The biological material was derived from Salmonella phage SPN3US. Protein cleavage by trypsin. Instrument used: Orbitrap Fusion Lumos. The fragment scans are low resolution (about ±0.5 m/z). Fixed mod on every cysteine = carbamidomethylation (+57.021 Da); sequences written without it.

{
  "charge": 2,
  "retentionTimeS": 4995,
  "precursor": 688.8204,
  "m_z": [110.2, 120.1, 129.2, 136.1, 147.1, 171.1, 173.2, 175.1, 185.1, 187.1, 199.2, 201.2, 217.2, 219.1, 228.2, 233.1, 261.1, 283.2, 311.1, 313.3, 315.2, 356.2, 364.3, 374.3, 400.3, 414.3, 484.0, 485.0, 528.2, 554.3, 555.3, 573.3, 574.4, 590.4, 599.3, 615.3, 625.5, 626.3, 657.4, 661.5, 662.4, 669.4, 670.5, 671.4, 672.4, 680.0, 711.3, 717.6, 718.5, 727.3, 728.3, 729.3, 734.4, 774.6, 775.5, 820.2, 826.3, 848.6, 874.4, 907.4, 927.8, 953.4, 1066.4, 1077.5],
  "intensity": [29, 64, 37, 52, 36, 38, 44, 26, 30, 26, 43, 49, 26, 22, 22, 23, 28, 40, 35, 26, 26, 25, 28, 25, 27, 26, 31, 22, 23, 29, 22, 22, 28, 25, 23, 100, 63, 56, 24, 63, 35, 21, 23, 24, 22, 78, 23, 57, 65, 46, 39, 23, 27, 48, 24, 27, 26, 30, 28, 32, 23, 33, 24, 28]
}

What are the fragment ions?
  147.1 y1 +K
  574.4 y5
  711.3 y6 +H
  615.3 y10++
  129.2 y1-H2O
  217.2 a2
  374.3 y3 or b3
  874.4 y7 or b7
  680.0 precursor-H2O++
  110.2 H immonium
  136.1 Y immonium

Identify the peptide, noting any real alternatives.
FPEEYHAENLK
Certainty: highly likely, 90%

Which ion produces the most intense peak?
The ion at m/z 615.3 is y10++, corresponding to the last 10 residues (PEEYHAENLK), charge 2+.

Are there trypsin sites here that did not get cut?
The peptide contains none.

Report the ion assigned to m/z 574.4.
m/z 574.4 is identified as y5, representing the last 5 residues (AENLK), charge 1+.

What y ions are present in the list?
y1, y5, y6 and y10.